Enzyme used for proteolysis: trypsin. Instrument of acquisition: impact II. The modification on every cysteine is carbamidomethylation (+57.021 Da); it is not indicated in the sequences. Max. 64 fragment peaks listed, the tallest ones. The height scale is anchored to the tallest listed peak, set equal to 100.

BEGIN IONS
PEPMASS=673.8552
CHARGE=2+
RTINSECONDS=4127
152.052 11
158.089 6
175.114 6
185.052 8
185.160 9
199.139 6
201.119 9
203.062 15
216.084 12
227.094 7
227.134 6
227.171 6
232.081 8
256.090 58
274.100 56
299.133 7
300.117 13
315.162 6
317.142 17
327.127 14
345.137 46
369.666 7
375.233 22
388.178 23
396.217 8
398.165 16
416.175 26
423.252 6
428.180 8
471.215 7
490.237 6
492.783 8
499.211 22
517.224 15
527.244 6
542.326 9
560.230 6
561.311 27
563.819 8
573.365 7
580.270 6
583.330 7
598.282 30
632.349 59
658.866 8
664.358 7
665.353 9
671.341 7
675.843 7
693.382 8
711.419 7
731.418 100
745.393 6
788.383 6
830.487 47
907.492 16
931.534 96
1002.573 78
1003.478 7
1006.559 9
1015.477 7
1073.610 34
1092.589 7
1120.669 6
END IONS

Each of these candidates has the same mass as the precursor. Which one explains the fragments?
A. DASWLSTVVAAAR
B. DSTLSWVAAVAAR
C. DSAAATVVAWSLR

Selected: C, DSAAATVVAWSLR. For the b and y ions, the match counts are 2 for A, 1 for B and 13 for C.

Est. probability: 0.99
Labelled peaks: y3 = 375.233 | y4 = 561.311 | y5 = 632.349 | y6 = 731.418 | y7 = 830.487 | y8 = 931.534 | y9 = 1002.573 | y10 = 1073.610 | b2 = 203.062 | b3 = 274.100 | b4 = 345.137 | b5 = 416.175 | b6 = 517.224 | y9-H2O++ = 492.783 | y11-H2O++ = 563.819 | b2-H2O = 185.052 | b3-H2O = 256.090 | b4-H2O = 327.127 | b5-H2O = 398.165 | b6-H2O = 499.211 | b7-H2O = 598.282 | a4 = 317.142 | a5 = 388.178 | p-NH3++ = 665.353 | internal-AAAT = 315.162